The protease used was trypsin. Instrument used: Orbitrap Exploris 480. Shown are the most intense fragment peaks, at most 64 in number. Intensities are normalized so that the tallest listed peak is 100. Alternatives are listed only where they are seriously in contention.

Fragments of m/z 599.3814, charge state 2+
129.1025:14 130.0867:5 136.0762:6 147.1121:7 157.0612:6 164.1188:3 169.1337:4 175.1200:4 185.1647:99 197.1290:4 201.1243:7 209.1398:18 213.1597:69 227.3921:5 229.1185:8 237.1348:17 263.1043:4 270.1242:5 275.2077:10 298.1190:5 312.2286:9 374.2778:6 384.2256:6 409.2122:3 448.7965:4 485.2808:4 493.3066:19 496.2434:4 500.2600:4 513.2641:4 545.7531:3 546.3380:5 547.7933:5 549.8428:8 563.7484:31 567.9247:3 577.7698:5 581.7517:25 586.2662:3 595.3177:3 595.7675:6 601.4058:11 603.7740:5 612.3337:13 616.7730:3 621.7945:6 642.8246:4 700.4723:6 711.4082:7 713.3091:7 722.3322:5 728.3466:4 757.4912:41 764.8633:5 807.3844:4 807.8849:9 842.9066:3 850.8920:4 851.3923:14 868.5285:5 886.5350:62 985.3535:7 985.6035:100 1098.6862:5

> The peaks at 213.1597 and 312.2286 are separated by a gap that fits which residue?
A difference of 99.0689 is observed; it matches valine (V), residue mass 99.0684.

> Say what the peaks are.
mz,ion
985.6035,y(9)
185.1647,a(2)
213.1597,b(2)
886.5350,y(8)
757.4912,y(7)
493.3066,y(9)²⁺
129.1025,y(1)-H2O
601.4058,y(5)
275.2077,y(2)
312.2286,b(3)
229.1185,int. VE
549.8428,y(10)²⁺
201.1243,int. VE-CO
711.4082,b(7)
147.1121,y(1)
374.2778,y(3)
700.4723,y(6)
384.2256,int. GVNI
868.5285,y(8)-H2O
1098.6862,y(10)
130.0867,y(1)-NH3

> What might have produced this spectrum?
1. VIVEGVNIVKK | 99%

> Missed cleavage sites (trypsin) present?
1 skipped, after K10.

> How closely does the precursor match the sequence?
The calculated m/z equals 599.3819; accordingly, the error equals -0.8 ppm.

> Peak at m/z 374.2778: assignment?
The peak at m/z 374.2778 belongs to y(3), i.e. the last 3 residues (VKK), charge 1+.